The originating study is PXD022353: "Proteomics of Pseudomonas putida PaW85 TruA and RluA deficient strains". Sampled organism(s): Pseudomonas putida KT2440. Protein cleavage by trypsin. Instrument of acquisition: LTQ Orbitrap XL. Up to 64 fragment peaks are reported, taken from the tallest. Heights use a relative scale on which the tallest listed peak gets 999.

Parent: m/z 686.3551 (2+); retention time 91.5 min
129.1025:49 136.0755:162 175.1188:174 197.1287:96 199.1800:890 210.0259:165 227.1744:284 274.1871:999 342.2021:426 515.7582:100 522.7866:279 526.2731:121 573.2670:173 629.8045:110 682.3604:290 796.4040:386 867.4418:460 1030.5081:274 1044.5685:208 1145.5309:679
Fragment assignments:
- immonium Y, 136.0755
- y(1), 175.1188
- a(2), 199.1800
- b(2), 227.1744
- y(2), 274.1871
- b(3), 342.2021
- y(9)²⁺, 515.7582
- y(4), 526.2731
- y(10)²⁺, 573.2670
- y(6), 682.3604
- y(7), 796.4040
- y(8), 867.4418
- y(9), 1030.5081
- y(10), 1145.5309
Putative IDs:
#1 ILDYANGVHDVR: 99%
PTMs: none
Molecular formula: C60H94N18O19
Precursor error: +1.0 ppm
Intensity explained: 86%
Bonds covered: 8 of 11
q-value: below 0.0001
Protein: Poly(A) polymerase I (pcnB, Q88DX1)
Observed mass: 1370.696 Da